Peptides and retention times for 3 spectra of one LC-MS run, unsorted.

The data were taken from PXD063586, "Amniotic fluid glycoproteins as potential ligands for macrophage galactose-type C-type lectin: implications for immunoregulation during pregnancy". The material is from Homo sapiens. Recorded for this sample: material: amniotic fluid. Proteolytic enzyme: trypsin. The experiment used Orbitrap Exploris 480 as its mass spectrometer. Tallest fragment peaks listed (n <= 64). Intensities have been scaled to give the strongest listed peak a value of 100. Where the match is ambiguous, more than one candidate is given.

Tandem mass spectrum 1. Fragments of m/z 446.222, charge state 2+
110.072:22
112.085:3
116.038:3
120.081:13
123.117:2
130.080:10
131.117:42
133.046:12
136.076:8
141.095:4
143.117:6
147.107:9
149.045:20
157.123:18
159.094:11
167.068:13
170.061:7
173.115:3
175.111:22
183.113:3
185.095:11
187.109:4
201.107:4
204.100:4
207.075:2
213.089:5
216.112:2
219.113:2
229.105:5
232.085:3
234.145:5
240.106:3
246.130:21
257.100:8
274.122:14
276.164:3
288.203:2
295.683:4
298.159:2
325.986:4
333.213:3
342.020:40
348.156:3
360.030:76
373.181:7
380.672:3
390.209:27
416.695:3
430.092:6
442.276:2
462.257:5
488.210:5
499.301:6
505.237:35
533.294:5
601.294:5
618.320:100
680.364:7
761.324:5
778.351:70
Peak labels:
246.130 → a2
274.122 → b2
276.164 → y2
373.181 → y3-NH3
380.672 → y6-H2O(2+)
390.209 → y3
488.210 → y4-NH3
505.237 → y4
601.294 → y5-NH3
618.320 → y5
761.324 → y6-NH3
778.351 → y6
Proposed peptides:
1. LC(+57.02)LDNTR 99%
Elution time: 11.7 minutes

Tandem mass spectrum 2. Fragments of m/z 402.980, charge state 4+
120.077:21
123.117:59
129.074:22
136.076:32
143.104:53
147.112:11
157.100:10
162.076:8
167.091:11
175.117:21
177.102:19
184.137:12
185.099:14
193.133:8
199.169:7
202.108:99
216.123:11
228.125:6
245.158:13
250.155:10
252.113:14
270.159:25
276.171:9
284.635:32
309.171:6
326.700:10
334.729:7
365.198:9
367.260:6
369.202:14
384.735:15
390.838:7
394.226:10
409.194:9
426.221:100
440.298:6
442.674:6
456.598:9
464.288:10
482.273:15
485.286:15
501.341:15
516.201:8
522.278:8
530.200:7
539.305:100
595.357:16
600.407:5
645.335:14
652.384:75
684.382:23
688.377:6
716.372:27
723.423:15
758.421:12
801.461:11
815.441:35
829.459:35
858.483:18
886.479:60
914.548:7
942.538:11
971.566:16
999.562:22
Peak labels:
136.076 → Imm-Y
175.117 → y1
270.159 → y4(2+)
326.700 → y5(2+)
369.202 → y2
409.194 → y3-NH3
426.221 → y3
440.298 → GLLR internal
456.598 → y11(3+)
482.273 → LRPD internal
522.278 → y4-NH3
539.305 → y4
652.384 → y5
684.382 → y11(2+)
723.423 → b7
858.483 → a8
886.479 → b8
Proposed peptides:
1. AGLLRPDYALLGH(+57.02)R 90%
Elution time: 22.8 minutes

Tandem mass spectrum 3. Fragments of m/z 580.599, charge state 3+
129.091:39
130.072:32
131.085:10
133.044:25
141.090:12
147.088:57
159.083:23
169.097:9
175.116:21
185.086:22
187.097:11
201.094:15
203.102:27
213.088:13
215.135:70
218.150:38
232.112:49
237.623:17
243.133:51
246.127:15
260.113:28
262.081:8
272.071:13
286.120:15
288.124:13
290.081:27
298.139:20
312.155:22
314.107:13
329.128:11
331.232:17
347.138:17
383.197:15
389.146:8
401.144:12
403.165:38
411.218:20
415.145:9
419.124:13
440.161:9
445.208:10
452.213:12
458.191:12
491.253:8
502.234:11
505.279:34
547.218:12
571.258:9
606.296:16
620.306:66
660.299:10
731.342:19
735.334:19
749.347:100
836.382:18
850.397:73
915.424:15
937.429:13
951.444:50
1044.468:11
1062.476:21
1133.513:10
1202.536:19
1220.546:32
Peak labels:
133.044 → Imm-C(cam)
203.102 → TT internal
215.135 → a2
218.150 → y2
243.133 → b2
272.071 → EC(+57.02)-H2O internal
290.081 → EC(+57.02) internal
329.128 → C(+57.02)VS-H2O internal
331.232 → y3
347.138 → C(+57.02)VS internal
389.146 → EC(+57.02)V internal
403.165 → b3
419.124 → EDC(+71.04) internal
502.234 → b4
505.279 → y4
571.258 → b5-H2O
620.306 → y5
660.299 → b6
731.342 → y6-H2O
749.347 → y6
850.397 → y7
951.444 → y8
1062.476 → y9-H2O
1133.513 → y10-H2O
1220.546 → y11-H2O
Proposed peptides:
1. IEC(+57.02)VSAETTEDC(+71.04)IAK 90%
Elution time: 17.2 minutes